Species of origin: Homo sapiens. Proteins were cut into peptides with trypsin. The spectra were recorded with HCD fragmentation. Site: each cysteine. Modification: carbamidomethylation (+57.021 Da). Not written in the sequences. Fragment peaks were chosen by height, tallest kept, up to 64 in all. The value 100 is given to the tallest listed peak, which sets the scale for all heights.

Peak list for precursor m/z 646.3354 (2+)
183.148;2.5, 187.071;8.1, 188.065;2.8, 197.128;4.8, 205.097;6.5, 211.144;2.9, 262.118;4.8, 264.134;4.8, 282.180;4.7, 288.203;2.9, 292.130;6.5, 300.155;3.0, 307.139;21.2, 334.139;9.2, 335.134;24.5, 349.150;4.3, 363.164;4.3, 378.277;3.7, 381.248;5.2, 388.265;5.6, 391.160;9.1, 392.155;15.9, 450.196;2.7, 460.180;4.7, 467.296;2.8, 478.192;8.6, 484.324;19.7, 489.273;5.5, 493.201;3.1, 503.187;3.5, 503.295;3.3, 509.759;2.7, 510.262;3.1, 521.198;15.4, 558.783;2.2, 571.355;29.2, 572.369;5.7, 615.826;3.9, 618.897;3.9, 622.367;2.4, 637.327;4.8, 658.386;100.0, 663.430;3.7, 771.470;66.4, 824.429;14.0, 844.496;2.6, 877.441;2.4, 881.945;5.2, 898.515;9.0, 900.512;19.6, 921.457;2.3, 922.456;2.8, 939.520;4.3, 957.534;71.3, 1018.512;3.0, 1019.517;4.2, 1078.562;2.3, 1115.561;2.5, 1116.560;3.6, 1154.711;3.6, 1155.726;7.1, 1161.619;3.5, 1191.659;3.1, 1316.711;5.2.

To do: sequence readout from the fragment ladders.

Precursor m/z 646.3354 at 2+ works out to 1290.656 Da neutral mass.

We read the y series from the C-terminus, starting from water plus a proton (19.018):
y2 288.203: +269.185 = perhaps L/I + R (order unknown)
y4 484.324: +196.121 = perhaps P + V (order unknown)
y5 571.355: +87.031 = S
y6 658.386: +87.031 = S
y7 771.470: +113.084 = L/I
y8 900.512: +129.042 = E
y9 957.534: +57.022 = G
y11 1161.619: +204.085 = perhaps F + G (order unknown)
Subtract the last y ion from the whole peptide (MH+): 130.04 = S with the terminal +43.01

With a proton (1.007) as the starting point, the b ladder from the N-terminus reads:
b ion 188.065: +187.058 = an unread stretch
b ion 335.134: +147.069 = F
b ion 392.155: +57.021 = G
b ion 521.198: +129.043 = E

The complement of y 1161.619 lies 57.01 from b 188.065: G

Partial sequence: (carb)-SGFGELSS<196.121><269.185>. L is written for L/I.

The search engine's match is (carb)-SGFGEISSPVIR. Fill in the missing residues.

196.121 Da is PV, whose residues add up to 196.121.
269.185 Da is IR, whose residues add up to 269.185.
Peptide mass: 1290.657 Da (calculated).

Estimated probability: 99%
Assignments:
mz,ion
187.071,GE internal
188.065,b2
197.128,PV internal
205.097,GF internal
262.118,GFG internal
288.203,y2
300.155,GEI internal
307.139,a3
334.139,FGE internal
335.134,b3
391.160,GFGE internal
392.155,b4
467.296,y4-NH3
484.324,y4
493.201,a5
503.187,b5-H2O
521.198,b5
571.355,y5
637.327,precursor-H2O(2+)
658.386,y6
771.470,y7
900.512,y8
939.520,y9-H2O
957.534,y9
1161.619,y11